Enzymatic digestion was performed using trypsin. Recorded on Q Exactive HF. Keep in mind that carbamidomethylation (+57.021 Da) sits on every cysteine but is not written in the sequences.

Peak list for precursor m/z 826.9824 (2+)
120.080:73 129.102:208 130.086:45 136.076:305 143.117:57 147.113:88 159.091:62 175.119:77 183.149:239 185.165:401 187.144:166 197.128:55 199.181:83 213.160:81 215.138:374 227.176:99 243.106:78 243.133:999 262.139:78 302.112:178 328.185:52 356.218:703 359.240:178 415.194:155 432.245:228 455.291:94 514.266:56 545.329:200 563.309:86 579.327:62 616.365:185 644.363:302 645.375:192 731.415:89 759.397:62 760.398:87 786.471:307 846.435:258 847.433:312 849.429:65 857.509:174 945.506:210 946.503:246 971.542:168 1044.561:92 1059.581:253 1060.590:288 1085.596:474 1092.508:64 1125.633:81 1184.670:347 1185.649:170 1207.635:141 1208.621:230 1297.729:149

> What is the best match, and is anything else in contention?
{"IELLVNNAGLALGLDK": "99%"}

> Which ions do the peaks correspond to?
* 129.102 = y1-H2O
* 130.086 = y1-NH3
* 147.113 = y1
* 185.165 = LV-CO internal
* 199.181 = LL-CO internal
* 213.160 = LV internal
* 215.138 = a2
* 227.176 = LL internal
* 243.106 = NAG internal
* 243.133 = b2
* 262.139 = y2
* 356.218 = b3
* 432.245 = y4
* 545.329 = y5
* 616.365 = y6
* 786.471 = y8
* 857.509 = y9
* 971.542 = y10
* 1085.596 = y11
* 1184.670 = y12

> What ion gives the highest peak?
The ion b2 accounts for m/z 243.133: the first 2 residues (IE), charge 1+.

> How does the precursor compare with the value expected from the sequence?
Calculation gives m/z 826.9827, hence an error of -0.4 ppm.

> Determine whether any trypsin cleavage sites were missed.
Zero.

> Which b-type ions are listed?
b2 and b3.